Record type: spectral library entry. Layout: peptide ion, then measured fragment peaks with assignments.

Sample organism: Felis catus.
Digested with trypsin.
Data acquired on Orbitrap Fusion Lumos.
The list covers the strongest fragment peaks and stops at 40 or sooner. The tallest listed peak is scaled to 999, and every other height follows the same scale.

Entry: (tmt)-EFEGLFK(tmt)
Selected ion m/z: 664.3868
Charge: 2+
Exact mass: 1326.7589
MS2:
110.071(133)
120.080(267) [imm(F)]
136.075(128)
175.118(166)
176.159(71)
178.239(161)
188.159(78)
219.148(101)
230.169(664) [cleaved tag]
248.180(231)
331.216(108) [a1]
359.211(267) [b1]
369.223(98)
376.274(492) [y1]
447.312(77)
478.286(63) [a2]
506.279(148) [b2]
523.342(251) [y2]
529.350(65)
549.276(63)
555.406(88)
599.335(61)
635.321(247) [b3]
636.429(69) [y3]
655.380(97) [precursor-H2O++]
692.338(111) [b4]
693.445(274) [y4]
715.433(80)
777.434(75) [a5]
805.424(245) [b5]
822.487(81) [y5]
952.494(158) [b6]
959.544(66)
969.553(226) [y6]
1098.594(126)
1152.624(72)
1153.605(99)
1169.633(290)
1170.636(999)
1294.686(61)
$$$$
P(correct): 0.99

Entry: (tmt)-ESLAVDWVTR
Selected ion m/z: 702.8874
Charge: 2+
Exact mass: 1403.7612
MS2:
110.071(87)
120.081(51)
159.091(253) [imm(W)]
175.118(269) [y1]
178.239(47)
201.123(53) [int(SL)]
230.169(306) [cleaved tag]
248.180(87)
259.139(95) [y2-NH3]
331.217(131) [a1]
359.212(150) [b1]
376.275(72)
446.244(111) [b2]
531.332(48) [a3]
542.351(69)
559.329(157) [b3]
561.313(835) [y4]
569.283(63)
630.364(299) [b4]
641.348(78)
670.889(204)
680.872(52)
691.396(63)
693.878(70) [precursor-H2O++]
693.940(46)
729.433(110) [b5]
775.407(46) [y6]
844.459(999) [b6]
846.445(111) [y7]
934.453(58)
959.527(79) [y8]
1000.547(49)
1030.535(192) [b7]
1046.557(210) [y9]
1129.605(85) [b8]
1175.599(114)
1230.637(50)
1247.638(216)
1248.639(476)
1250.645(371)
$$$$
P(correct): 0.99

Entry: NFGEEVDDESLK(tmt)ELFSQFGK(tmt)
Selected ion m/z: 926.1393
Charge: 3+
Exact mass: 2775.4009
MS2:
110.071(250)
120.080(555) [imm(F)]
136.075(243)
175.118(268)
187.070(158)
230.170(999) [cleaved tag]
234.123(619) [a2]
248.180(162)
262.118(304) [b2]
296.123(184)
314.134(183)
316.112(143) [int(GEE)]
319.139(230) [b3]
376.275(401) [y1]
433.297(485) [y2]
560.288(198)
580.364(411) [y3]
600.354(284)
747.418(252)
795.454(435) [y5]
804.442(677)
821.388(618)
871.522(191) [y11++]
880.452(251)
917.525(295)
936.037(267) [y12++]
942.519(341) [y6]
991.492(307) [b15++]
992.498(363)
1016.480(250)
1045.585(590)
1046.588(607)
1051.061(169) [y14++]
1100.589(173) [y15++]
1101.109(193) [y15++ isotope]
1144.652(397)
1205.606(349)
1258.146(222) [y18++]
1631.809(227)
1632.813(248)
$$$$
P(correct): 0.99